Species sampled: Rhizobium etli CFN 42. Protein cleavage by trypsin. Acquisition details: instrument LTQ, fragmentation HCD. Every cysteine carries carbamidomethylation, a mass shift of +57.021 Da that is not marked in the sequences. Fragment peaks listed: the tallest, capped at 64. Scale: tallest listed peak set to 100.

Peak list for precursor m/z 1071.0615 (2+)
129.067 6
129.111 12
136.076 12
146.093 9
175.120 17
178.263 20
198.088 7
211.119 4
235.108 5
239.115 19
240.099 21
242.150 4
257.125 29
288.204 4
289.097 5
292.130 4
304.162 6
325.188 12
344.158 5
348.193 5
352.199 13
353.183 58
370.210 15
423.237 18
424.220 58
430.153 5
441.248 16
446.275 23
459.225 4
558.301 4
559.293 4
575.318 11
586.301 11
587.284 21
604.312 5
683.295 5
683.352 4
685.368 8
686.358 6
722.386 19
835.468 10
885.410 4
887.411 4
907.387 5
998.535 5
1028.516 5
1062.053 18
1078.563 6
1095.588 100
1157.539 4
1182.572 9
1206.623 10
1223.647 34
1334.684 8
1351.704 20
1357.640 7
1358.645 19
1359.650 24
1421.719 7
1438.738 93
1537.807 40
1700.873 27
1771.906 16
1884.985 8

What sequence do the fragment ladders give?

The precursor at m/z 1071.0615, charge 2+, has a neutral mass of 2140.108 Da.

y ladder from the C-terminus, baseline water + proton = 19.018:
y1 175.120: +156.102 = R
y2 288.204: +113.084 = L/I
y4 446.275: +158.071 = a gap (could be A + S, or G + T, in either order)
y5 575.318: +129.043 = E
y6 722.386: +147.068 = F
y7 835.468: +113.082 = L/I
y8 998.535: +163.067 = Y
y9 1095.588: +97.053 = P
y10 1223.647: +128.059 = Q
y11 1351.704: +128.057 = Q
y12 1438.738: +87.034 = S
y13 1537.807: +99.069 = V
y14 1700.873: +163.066 = Y
y15 1771.906: +71.033 = A
y16 1884.985: +113.079 = L/I
MH+ - last y ion: 256.13 = perhaps Q + Q

b ladder, read from the N-terminal end, beginning with a proton (1.007):
b2 257.125: +256.118 = perhaps Q + Q
b3 370.210: +113.085 = L/I
b4 441.248: +71.038 = A
b5 604.312: +163.064 = Y

Combined: [256.118 Da]LAYVSQQPYLFE[158.071 Da]LR. These steps give only the mass of each gap. Any L could be I.

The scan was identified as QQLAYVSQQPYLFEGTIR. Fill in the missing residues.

256.118 Da is QQ, whose residues add up to 256.117.
158.071 Da is GT, whose residues add up to 158.069.
Peptide mass: 2140.095 Da (calculated).

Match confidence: firm
Marked peaks: immonium Y = 136.076 | y(1)+ = 175.120 | int. AY = 235.108 | b(2)-H2O+ = 239.115 | b(2)-NH3+ = 240.099 | int. QL = 242.150 | b(2)+ = 257.125 | y(2)+ = 288.204 | int. SQQ = 344.158 | int. LAY = 348.193 | b(3)-H2O+ = 352.199 | b(3)-NH3+ = 353.183 | b(3)+ = 370.210 | b(4)-H2O+ = 423.237 | b(4)-NH3+ = 424.220 | b(4)+ = 441.248 | y(4)+ = 446.275 | y(5)+ = 575.318 | b(5)-H2O+ = 586.301 | b(5)-NH3+ = 587.284 | b(5)+ = 604.312 | b(6)-H2O+ = 685.368 | b(6)-NH3+ = 686.358 | y(6)+ = 722.386 | y(7)+ = 835.468 | y(8)+ = 998.535 | b(9)-H2O+ = 1028.516 | p-H2O++ = 1062.053 | y(9)-NH3+ = 1078.563 | y(9)+ = 1095.588 | y(10)-NH3+ = 1206.623 | y(10)+ = 1223.647 | y(11)-NH3+ = 1334.684 | y(11)+ = 1351.704 | y(12)-NH3+ = 1421.719 | y(12)+ = 1438.738 | y(13)+ = 1537.807 | y(14)+ = 1700.873 | y(15)+ = 1771.906 | y(16)+ = 1884.985